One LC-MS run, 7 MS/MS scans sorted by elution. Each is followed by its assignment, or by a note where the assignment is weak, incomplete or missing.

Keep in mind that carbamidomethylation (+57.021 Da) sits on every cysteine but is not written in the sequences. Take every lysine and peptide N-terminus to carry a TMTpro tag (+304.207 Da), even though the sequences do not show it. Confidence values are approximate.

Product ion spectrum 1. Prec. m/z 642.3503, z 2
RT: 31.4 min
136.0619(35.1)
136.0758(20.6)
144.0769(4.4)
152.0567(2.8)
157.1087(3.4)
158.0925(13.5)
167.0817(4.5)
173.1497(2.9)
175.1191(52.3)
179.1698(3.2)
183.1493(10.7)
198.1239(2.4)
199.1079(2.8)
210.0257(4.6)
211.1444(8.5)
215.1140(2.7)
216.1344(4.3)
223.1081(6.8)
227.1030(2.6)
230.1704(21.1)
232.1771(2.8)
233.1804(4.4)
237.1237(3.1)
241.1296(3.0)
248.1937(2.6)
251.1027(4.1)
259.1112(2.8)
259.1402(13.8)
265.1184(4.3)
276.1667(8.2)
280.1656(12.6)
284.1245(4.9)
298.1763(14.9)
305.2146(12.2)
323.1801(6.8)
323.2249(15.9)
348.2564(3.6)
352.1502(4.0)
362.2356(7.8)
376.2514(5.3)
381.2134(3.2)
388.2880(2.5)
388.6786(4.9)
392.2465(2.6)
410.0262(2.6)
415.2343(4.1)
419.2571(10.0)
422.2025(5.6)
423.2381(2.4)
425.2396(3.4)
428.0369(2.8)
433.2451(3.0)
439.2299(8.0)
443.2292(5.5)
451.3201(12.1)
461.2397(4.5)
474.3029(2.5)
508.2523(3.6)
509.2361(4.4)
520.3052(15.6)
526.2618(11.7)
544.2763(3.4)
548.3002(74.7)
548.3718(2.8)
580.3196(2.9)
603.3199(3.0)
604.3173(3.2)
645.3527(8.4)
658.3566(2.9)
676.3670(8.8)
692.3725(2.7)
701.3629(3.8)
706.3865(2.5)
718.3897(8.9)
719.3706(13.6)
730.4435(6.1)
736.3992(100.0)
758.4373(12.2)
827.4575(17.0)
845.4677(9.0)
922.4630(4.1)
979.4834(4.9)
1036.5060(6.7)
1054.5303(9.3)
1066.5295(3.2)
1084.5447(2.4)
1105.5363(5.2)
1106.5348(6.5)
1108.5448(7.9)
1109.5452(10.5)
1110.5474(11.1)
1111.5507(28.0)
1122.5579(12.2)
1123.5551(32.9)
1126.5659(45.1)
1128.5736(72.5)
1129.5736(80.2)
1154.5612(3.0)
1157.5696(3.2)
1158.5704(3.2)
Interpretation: GGEPLSYTR
Match probability: 99%
Not ruled out: none
Calculated mass: 1282.6842 Da; Protein: Transferrin receptor protein 1 (Tfrc, Q62351); Neutral mass: 1282.686 Da; Specificity: one end was not made by the enzyme
Peak annotations: 136.0758 immonium Y, 157.1087 y1-H2O, 158.0925 y1-NH3, 175.1191 y1, 259.1402 y2-NH3, 276.1667 y2, 280.1656 internal-PLS-H2O, 284.1245 internal-GEP, 298.1763 internal-PLS, 305.2146 cleaved tag, 352.1502 internal-SYT, 362.2356 b1, 419.2571 b2, 422.2025 y3-NH3, 439.2299 y3, 461.2397 internal-PLSY, 508.2523 y4-H2O, 509.2361 y4-NH3, 520.3052 a3, 526.2618 y4, 548.3002 b3, 645.3527 b4, 718.3897 y6-H2O, 719.3706 y6-NH3, 730.4435 a5, 736.3992 y6, 758.4373 b5, 827.4575 b6-H2O, 845.4677 b6, 922.4630 y8

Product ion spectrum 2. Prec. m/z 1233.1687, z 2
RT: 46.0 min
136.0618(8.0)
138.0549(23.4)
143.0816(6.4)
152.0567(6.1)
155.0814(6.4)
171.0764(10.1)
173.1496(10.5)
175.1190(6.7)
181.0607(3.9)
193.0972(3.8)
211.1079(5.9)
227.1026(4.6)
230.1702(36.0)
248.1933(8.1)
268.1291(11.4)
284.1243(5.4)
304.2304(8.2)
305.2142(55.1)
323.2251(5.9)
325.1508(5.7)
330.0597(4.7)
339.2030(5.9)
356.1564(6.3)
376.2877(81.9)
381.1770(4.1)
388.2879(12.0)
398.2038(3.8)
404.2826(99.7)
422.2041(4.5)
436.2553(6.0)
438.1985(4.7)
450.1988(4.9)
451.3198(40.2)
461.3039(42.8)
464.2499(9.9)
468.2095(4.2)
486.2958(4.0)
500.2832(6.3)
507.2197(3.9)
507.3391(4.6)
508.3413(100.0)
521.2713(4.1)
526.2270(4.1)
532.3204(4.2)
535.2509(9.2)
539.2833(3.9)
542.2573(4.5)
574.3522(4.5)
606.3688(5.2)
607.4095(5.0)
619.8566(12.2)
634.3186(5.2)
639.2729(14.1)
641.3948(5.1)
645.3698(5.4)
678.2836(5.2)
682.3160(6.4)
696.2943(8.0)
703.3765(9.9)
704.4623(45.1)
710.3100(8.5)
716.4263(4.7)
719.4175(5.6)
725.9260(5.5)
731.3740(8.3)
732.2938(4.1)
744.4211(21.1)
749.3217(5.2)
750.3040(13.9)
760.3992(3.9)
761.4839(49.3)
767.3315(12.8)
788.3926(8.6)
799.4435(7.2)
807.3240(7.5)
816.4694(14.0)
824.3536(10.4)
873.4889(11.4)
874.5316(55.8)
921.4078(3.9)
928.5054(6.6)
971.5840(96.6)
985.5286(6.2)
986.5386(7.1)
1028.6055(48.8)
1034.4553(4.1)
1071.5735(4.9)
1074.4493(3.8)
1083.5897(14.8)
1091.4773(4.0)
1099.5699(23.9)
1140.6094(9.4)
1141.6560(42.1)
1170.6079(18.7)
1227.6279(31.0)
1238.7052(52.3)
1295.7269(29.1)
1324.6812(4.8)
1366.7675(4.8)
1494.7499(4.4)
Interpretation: VGP[Oxidation]P[Oxidation]GPSGNAGPP[Oxidation]GPP[Oxidation]GPVGK
Match probability: 75%
Not ruled out: none
Neutral mass: 2464.323 Da
Peak annotations: 143.0816 internal-GP[Oxidation]-CO, 155.0814 internal-GP, 171.0764 internal-GP[Oxidation], 211.1079 internal-PP[Oxidation], 227.1026 internal-P[Oxidation]P[Oxidation], 268.1291 internal-P[Oxidation]GP, 284.1243 internal-GP[Oxidation]P[Oxidation], 305.2142 cleaved tag, 325.1508 internal-GPP[Oxidation]G, 356.1564 internal-PSGN, 376.2877 a1, 381.1770 internal-P[Oxidation]P[Oxidation]GP, 404.2826 b1, 438.1985 internal-P[Oxidation]GPP[Oxidation]G, 451.3198 y1, 461.3039 b2, 464.2499 internal-PP[Oxidation]GPV, 468.2095 internal-P[Oxidation]P[Oxidation]GPS, 508.3413 y2, 521.2713 internal-PP[Oxidation]GPVG, 526.2270 internal-P[Oxidation]GPSGN, 535.2509 internal-PP[Oxidation]GPP[Oxidation]G, 574.3522 b3, 607.4095 y3, 619.8566 y10(2+), 704.4623 y4, 716.4263 a5, 744.4211 b5, 761.4839 y5, 874.5316 y6, 928.5054 b7, 971.5840 y7, 985.5286 b8, 986.5386 b8 M+1, 1028.6055 y8, 1071.5735 a9, 1099.5699 b9, 1141.6560 y9, 1170.6079 b10, 1227.6279 b11, 1238.7052 y10, 1295.7269 y11, 1324.6812 b12, 1366.7675 y12, 1494.7499 b14

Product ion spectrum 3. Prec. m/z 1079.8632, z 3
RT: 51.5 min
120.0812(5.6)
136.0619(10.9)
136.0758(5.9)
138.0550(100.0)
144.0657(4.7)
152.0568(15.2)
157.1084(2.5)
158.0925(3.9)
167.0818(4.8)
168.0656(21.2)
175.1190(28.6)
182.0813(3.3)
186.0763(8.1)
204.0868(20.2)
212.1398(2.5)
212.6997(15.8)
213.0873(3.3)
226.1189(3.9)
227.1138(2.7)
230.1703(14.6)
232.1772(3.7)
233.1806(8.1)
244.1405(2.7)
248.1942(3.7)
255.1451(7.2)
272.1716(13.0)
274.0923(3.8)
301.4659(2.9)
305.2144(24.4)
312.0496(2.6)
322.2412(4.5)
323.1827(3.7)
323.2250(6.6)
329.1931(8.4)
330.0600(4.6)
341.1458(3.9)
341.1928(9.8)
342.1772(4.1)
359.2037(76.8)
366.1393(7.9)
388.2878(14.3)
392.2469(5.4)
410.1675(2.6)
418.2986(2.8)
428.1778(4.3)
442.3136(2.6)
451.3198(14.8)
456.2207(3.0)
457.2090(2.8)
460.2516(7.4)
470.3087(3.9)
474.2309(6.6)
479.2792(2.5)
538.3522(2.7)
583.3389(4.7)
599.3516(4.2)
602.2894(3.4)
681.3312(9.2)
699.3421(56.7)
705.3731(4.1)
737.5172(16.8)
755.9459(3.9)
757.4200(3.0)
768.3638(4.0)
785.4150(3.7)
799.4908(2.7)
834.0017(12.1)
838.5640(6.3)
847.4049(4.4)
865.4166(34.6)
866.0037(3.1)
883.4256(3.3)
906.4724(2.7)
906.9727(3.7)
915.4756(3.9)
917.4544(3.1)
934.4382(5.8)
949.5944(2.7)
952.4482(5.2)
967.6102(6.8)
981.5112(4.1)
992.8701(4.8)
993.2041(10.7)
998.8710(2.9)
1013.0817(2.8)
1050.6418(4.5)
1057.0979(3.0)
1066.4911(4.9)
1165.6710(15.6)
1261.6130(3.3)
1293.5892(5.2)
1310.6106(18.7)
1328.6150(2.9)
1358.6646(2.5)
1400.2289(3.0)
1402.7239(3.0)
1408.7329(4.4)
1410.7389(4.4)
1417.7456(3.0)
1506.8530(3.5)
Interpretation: KTEM[Oxidation]DKS[Phospho]PFNSPS[Phospho]PQDSPR as its M+1 isotope
Match probability: 80%
Not ruled out: KTEM[Oxidation]DKS[Phospho]PFNS[Phospho]PSPQDSPR as its M+1 isotope (prob. 10%)
Protein: Nuclear factor 1 C-type (Nfic, P70255); Neutral mass: 3236.568 Da (M+1 peak)
Peak annotations for the first candidate: 120.0812 immonium F, 157.1084 y1-H2O, 158.0925 y1-NH3, 175.1190 y1, 255.1451 y2-NH3, 272.1716 y2, 305.2144 cleaved tag, 341.1458 internal-PQD, 341.1928 y3-H2O, 342.1772 y3-NH3, 359.2037 y3, 428.1778 internal-PQDS, 456.2207 y4-H2O, 457.2090 y4-NH3, 474.2309 y4, 602.2894 y5, 681.3312 y6-H2O, 699.3421 y6, 737.5172 b1, 768.3638 y7-H3PO4, 838.5640 b2, 865.4166 y8-H3PO4, 866.0037 b7-H3PO4(2+), 906.4724 b7-NH3(2+), 906.9727 b7-NH3(2+) M+1, 949.5944 b3-H2O, 952.4482 y9-H3PO4, 967.6102 b3, 1050.6418 b4-CH4SO, 1066.4911 y10-H3PO4, 1165.6710 b5-CH4SO, 1310.6106 y12-H3PO4

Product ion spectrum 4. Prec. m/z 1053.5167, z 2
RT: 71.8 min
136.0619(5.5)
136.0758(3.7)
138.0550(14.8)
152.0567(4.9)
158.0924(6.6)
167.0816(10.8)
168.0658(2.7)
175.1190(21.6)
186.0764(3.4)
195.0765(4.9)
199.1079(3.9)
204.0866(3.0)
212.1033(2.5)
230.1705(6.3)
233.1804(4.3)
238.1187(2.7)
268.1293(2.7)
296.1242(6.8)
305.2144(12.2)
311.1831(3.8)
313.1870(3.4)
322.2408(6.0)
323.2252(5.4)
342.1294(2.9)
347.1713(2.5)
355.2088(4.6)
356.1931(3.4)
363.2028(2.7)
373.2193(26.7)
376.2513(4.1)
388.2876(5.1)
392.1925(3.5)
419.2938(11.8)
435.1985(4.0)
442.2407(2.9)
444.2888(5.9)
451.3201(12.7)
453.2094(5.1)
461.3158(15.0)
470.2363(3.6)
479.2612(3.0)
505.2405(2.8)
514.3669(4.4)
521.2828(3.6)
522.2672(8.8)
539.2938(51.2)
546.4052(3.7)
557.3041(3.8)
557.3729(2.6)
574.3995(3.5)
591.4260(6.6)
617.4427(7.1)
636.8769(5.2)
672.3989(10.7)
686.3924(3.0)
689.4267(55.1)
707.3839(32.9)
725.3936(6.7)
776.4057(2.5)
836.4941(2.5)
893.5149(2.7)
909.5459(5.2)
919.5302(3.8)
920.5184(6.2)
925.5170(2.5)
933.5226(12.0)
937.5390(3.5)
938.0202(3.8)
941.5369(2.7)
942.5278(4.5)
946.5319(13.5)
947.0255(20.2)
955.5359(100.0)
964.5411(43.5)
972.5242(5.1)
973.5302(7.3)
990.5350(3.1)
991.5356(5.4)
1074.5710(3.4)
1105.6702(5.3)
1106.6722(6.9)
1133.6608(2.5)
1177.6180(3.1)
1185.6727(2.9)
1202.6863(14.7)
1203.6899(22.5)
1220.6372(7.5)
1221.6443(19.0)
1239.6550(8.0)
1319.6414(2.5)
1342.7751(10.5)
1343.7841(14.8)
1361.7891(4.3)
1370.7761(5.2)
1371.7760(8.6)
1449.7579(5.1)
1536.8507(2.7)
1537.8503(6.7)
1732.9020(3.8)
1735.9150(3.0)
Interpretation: RIDFTPVS[Phospho]PAPS[Phospho]PTR as its M+1 isotope
Match probability: 98%
Not ruled out: none
Calculated mass: 2104.0080 Da; Protein: PABIR family member 2 (Pabir2, Q6NZE7); Neutral mass: 2105.019 Da (M+1 peak)
Peak annotations: 158.0924 y1-NH3, 175.1190 y1, 305.2144 cleaved tag, 355.2088 y3-H2O, 356.1931 y3-NH3, 373.2193 y3, 442.2407 y4-H3PO4, 461.3158 b1, 539.2938 y5-H3PO4, 546.4052 a2, 557.3729 b2-NH3, 574.3995 b2, 672.3989 b3-NH3, 689.4267 b3, 707.3839 y7-H3PO4, 836.4941 b4, 909.5459 a5, 919.5302 b5-H2O, 920.5184 b5-NH3, 937.5390 b5, 1105.6702 a7, 1106.6722 a7 M+1, 1133.6608 b7, 1202.6863 b8-H3PO4, 1203.6899 b8-H3PO4 M+1, 1370.7761 b10-H3PO4, 1371.7760 b10-H3PO4 M+1

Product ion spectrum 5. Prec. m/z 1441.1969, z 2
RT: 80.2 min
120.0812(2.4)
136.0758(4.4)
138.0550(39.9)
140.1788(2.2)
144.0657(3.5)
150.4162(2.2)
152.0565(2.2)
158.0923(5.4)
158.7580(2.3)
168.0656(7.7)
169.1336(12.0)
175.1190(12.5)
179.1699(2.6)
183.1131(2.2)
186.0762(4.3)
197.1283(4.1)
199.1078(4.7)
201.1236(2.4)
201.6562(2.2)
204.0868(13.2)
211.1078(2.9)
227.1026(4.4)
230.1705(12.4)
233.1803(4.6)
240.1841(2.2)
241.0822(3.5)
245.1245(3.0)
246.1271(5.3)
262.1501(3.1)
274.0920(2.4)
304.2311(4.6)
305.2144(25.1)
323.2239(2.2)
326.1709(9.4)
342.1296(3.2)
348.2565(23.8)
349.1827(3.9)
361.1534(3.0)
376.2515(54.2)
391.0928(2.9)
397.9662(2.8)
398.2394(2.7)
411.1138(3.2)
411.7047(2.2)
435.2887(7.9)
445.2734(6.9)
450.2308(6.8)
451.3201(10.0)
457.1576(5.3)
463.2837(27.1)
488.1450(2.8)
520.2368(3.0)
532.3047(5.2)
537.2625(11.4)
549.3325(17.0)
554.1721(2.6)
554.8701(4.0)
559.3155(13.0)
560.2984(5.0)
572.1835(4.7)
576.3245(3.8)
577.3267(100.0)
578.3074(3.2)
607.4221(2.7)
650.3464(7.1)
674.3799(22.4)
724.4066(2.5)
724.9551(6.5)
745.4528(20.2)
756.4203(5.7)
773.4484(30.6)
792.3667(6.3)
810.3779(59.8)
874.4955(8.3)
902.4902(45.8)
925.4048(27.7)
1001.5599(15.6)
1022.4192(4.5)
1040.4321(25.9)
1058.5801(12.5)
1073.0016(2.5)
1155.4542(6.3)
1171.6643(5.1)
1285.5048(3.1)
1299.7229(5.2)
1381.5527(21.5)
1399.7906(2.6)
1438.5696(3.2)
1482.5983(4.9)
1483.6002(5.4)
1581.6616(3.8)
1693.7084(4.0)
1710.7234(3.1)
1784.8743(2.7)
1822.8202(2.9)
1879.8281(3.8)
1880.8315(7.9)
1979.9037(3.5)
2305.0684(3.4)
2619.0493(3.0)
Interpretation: ASNPVEVGIQVTPEDDDCLSTSSR as its M+1 isotope
Match probability: 98%
Not ruled out: none
Calculated mass: 2879.3779 Da; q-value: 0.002; Protein: BCL11 transcription factor A (Bcl11a, Q9QYE3); Neutral mass: 2880.379 Da (M+1 peak)
Peak annotations: 158.0923 y1-NH3, 169.1336 internal-PV-CO, 175.1190 y1, 183.1131 internal-VT-H2O, 197.1283 internal-PV, 199.1078 internal-TP, 201.1236 internal-VT, 227.1026 internal-PE, 245.1245 y2-NH3, 262.1501 y2, 305.2144 cleaved tag, 326.1709 internal-PVE, 342.1296 internal-PED, 348.2565 a1, 349.1827 y3, 361.1534 internal-CLS, 376.2515 b1, 391.0928 internal-DDC, 398.2394 internal-VGIQ, 435.2887 a2, 445.2734 b2-H2O, 450.2308 y4, 457.1576 internal-PEDD, 463.2837 b2, 520.2368 y5-NH3, 537.2625 y5, 549.3325 a3, 559.3155 b3-H2O, 560.2984 b3-NH3, 572.1835 internal-PEDDD, 577.3267 b3, 650.3464 y6, 674.3799 b4, 745.4528 a5, 756.4203 b5-NH3, 773.4484 b5, 792.3667 y7-H2O, 810.3779 y7, 874.4955 a6, 902.4902 b6, 925.4048 y8, 1001.5599 b7, 1022.4192 y9-H2O, 1040.4321 y9, 1058.5801 b8, 1155.4542 y10, 1171.6643 b9, 1299.7229 b10, 1381.5527 y12, 1482.5983 y13, 1483.6002 y13 M+1, 1581.6616 y14, 1822.8202 y16, 1879.8281 y17, 1880.8315 y17 M+1

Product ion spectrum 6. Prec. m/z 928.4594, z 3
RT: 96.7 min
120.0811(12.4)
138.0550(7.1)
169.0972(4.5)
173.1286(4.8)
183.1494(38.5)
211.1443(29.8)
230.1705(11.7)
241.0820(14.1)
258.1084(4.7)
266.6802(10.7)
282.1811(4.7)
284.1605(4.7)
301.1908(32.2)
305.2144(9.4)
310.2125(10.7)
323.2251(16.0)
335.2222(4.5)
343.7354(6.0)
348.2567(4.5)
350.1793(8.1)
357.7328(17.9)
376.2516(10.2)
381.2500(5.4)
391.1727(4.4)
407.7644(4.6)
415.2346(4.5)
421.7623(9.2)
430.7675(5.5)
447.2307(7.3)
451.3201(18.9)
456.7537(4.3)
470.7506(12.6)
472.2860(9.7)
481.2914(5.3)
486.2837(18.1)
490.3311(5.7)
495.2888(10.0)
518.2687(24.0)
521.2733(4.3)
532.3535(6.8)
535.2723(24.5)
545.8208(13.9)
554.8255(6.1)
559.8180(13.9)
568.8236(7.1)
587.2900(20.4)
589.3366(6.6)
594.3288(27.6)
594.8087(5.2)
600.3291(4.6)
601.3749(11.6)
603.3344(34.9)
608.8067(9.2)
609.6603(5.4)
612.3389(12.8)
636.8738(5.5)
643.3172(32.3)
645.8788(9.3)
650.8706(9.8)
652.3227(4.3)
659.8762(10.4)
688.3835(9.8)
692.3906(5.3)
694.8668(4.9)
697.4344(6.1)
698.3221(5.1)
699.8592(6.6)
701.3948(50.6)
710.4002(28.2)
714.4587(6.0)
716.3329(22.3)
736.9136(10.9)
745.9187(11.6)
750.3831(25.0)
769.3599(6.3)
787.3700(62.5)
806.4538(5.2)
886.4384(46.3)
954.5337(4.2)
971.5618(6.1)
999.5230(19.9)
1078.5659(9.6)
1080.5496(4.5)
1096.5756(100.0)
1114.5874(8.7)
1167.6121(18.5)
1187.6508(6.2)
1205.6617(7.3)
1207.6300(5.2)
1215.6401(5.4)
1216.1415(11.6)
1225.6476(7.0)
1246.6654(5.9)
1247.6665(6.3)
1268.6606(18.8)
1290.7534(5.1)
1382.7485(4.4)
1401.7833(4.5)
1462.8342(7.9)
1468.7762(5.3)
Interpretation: ARS[Phospho]IQEFSLTAPLVAES[Phospho]ARGGAS as its M+1 isotope
Match probability: 99%
Not ruled out: none
Calculated mass: 2781.3424 Da; Protein: Platelet glycoprotein Ib beta chain (Gp1bb, P56400); Neutral mass: 2782.356 Da (M+1 peak)
Peak annotations: 120.0811 immonium F, 169.0972 internal-AP, 183.1494 internal-PL-CO, 211.1443 internal-PL, 258.1084 internal-QE, 266.6802 b2(2+), 282.1811 internal-APL, 301.1908 b3-H3PO4(2+), 305.2144 cleaved tag, 310.2125 internal-PLV, 348.2567 a1, 350.1793 b3(2+), 357.7328 b4-H3PO4(2+), 376.2516 b1, 381.2500 internal-APLV, 421.7623 b5-H3PO4(2+), 447.2307 y5, 470.7506 b5(2+), 486.2837 b6-H3PO4(2+), 518.2687 y6, 532.3535 b2, 535.2723 b6(2+), 559.8180 b7-H3PO4(2+), 587.2900 y7-H3PO4, 601.3749 b3-H3PO4, 603.3344 b8-H3PO4(2+), 608.8067 b7(2+), 643.3172 b8-H2O(2+), 652.3227 b8(2+), 659.8762 b9-H3PO4(2+), 699.8592 b9-H2O(2+), 710.4002 b10-H3PO4(2+), 714.4587 b4-H3PO4, 716.3329 y8-H3PO4, 745.9187 b11-H3PO4(2+), 750.3831 b10-H2O(2+), 787.3700 y9-H3PO4, 886.4384 y10-H3PO4, 971.5618 b6-H3PO4, 999.5230 y11-H3PO4, 1096.5756 y12-H3PO4, 1167.6121 y13-H3PO4, 1205.6617 b8-H3PO4, 1268.6606 y14-H3PO4, 1468.7762 y16-H3PO4

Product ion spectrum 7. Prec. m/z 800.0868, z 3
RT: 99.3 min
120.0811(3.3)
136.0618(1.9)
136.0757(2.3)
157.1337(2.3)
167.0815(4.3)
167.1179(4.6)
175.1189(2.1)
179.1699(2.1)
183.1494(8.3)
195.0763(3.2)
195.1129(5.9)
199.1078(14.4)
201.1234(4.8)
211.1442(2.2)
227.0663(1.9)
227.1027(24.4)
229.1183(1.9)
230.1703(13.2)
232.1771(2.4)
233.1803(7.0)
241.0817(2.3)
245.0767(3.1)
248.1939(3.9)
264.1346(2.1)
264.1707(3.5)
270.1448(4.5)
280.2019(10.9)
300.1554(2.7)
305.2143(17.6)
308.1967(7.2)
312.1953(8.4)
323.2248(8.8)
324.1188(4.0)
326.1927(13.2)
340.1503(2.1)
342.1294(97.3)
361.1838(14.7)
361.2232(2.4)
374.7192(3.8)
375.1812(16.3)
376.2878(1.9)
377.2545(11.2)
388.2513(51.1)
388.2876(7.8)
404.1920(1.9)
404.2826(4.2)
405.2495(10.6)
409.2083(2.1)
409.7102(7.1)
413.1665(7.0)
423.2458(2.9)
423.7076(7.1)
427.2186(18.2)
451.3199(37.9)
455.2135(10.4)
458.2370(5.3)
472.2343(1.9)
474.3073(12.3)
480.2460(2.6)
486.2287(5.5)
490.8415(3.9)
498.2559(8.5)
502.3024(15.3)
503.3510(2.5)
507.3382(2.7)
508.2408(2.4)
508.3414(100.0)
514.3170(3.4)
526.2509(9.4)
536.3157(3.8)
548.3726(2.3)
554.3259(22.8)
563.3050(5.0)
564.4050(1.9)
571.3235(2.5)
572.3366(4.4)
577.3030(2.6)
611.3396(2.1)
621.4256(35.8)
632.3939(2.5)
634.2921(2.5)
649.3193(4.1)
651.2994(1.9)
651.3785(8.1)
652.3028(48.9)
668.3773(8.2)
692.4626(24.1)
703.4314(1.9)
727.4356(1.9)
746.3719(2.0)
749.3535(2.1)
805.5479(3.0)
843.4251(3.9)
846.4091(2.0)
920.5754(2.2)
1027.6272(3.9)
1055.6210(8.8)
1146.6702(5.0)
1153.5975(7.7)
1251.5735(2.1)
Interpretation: no peptide assigned
Neutral mass: 2397.239 Da

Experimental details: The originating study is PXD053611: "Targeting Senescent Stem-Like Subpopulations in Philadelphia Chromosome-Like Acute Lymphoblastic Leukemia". The material is from Mus musculus. The sample: run type: fraction series; material: leukemia cells from xenograft; health: CRLF2-rearranged Ph-like B-cell acute lymphoblastic leukemia; treatment: ruxolitinib in vivo; extract: TiO2 phosphopeptide enrichment; mixed channels: ruxolitinib 0, 3, 7, 28, 56 days in two xenograft models; fraction: 15. Cleaved with trypsin. The mass spectrometer used was Q Exactive HF, with HCD as the fragmentation method.